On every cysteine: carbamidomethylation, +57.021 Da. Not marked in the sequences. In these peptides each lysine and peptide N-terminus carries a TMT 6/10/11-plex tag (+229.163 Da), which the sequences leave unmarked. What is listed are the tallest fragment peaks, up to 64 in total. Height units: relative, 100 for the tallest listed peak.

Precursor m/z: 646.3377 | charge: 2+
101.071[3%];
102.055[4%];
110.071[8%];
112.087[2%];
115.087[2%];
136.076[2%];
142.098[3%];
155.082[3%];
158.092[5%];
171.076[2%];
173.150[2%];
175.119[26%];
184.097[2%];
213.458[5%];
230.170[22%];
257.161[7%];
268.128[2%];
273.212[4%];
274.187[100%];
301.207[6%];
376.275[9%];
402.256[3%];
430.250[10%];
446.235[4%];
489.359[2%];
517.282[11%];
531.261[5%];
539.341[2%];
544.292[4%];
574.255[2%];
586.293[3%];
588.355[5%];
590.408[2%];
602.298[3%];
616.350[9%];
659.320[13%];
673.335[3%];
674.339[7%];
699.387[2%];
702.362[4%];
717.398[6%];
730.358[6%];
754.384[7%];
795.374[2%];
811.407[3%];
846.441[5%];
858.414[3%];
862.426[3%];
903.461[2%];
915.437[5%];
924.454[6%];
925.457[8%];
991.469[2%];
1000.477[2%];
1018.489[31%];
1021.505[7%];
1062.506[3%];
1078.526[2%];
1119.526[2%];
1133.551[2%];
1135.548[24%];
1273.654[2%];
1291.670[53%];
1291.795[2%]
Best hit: AESVTEGDVR
Assignment confidence: 0.99
Alternative assignments: nothing close
Share of listed intensity explained: 65%
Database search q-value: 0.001
Protein: Dihydrolipoyllysine-residue succinyltransferase component of 2-oxoglutarate dehydrogenase complex, mitochondrial (DLST, P36957)
Residues: 79-88
Taxon: Homo sapiens
Measured neutral mass: 1290.661 Da
Fragment matches: 102.055 = imm E | 112.087 = imm R-NH3 | 158.092 = y1-NH3 | 175.119 = y1 | 230.170 = intact tag | 257.161 = y2-NH3 | 273.212 = a1 | 274.187 = y2 | 301.207 = b1 | 402.256 = a2 | 430.250 = b2 | 446.235 = y4 | 517.282 = b3 | 588.355 = a4 | 616.350 = b4 | 699.387 = b5-H2O | 717.398 = b5 | 846.441 = b6 | 862.426 = y8 | 903.461 = b7 | 991.469 = y9 | 1000.477 = b8-H2O | 1018.489 = b8 | 1291.670 = parent

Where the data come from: Species sampled: Homo sapiens. Sample conditions: material: esophageal biopsy; multiplexed: Barrett's esophagus, paired adjacent normal and non-Barrett's control biopsies. The sample was digested using trypsin. Mass spectrometer used: Q Exactive HF-X. These are deconvoluted peaks, so an ion of higher charge, the precursor included, can appear at its 1+ m/z.